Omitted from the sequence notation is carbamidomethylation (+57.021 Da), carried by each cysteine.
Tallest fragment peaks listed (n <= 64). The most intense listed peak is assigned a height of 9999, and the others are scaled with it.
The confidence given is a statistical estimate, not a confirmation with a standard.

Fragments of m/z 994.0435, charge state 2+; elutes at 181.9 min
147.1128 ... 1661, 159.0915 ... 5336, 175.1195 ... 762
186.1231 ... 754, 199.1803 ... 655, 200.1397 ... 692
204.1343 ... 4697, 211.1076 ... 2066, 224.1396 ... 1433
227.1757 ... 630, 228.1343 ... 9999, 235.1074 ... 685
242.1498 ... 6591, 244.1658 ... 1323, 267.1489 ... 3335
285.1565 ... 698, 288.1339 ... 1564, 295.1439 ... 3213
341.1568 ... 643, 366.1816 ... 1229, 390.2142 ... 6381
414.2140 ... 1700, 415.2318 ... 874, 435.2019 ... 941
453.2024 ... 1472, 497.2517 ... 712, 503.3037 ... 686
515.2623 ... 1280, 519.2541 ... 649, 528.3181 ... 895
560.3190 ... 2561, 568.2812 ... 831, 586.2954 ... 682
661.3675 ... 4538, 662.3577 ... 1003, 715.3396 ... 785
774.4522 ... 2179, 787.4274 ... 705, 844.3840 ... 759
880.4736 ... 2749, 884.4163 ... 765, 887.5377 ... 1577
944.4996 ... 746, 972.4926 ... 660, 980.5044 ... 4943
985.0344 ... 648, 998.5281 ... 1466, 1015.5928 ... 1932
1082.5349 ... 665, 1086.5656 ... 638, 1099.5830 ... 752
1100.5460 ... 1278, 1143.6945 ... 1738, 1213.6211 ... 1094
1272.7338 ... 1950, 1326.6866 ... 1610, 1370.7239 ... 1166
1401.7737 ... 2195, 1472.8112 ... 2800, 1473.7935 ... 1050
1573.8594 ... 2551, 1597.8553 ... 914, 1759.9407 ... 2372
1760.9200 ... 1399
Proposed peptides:
- VQWTAEEKQLITGLWGK (prob. 90%)
Monoisotopic mass: 1986.0575 Da | Precursor error: +7.5 ppm | Share of listed intensity explained: 70% | Cleavages seen: 15 of 16 | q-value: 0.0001
Assigned peaks:
147.1128 y(1)
159.0915 imm. W
186.1231 y(2)-H2O
199.1803 internal LI-CO
200.1397 a(2)
204.1343 y(2)
211.1076 b(2)-NH3
227.1757 internal LI
228.1343 b(2)
242.1498 internal QL
288.1339 internal WT
390.2142 y(3)
414.2140 b(3)
497.2517 b(4)-H2O
515.2623 b(4)
560.3190 y(5)
586.2954 b(5)
661.3675 y(6)
715.3396 b(6)
774.4522 y(7)
787.4274 y(14)^2
844.3840 b(7)
880.4736 y(15)^2
887.5377 y(8)
944.4996 y(16)^2
985.0344 p-H2O^2
1015.5928 y(9)
1082.5349 b(9)-H2O
1100.5460 b(9)
1143.6945 y(10)
1213.6211 b(10)
1272.7338 y(11)
1401.7737 y(12)
1472.8112 y(13)
1573.8594 y(14)
1597.8553 b(14)
1759.9407 y(15)

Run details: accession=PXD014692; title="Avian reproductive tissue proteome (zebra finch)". The material is from Taeniopygia guttata. Gonads dounced in RIPA buffer, 150 µg protein run on NuPAGE gel, 4 molecular-weight fractions per sample, in-gel trypsin digestion, StageTip desalting; EASY-nLC 1200 C18 215-min gradient, Q Exactive HF Top20 DDA, MaxQuant LFQ. Conditions of this sample: run type: fraction series; extract: RIPA buffer protein extract, SDS-PAGE in-gel tryptic digest. Protein cleavage by trypsin. Fragmentation by HCD.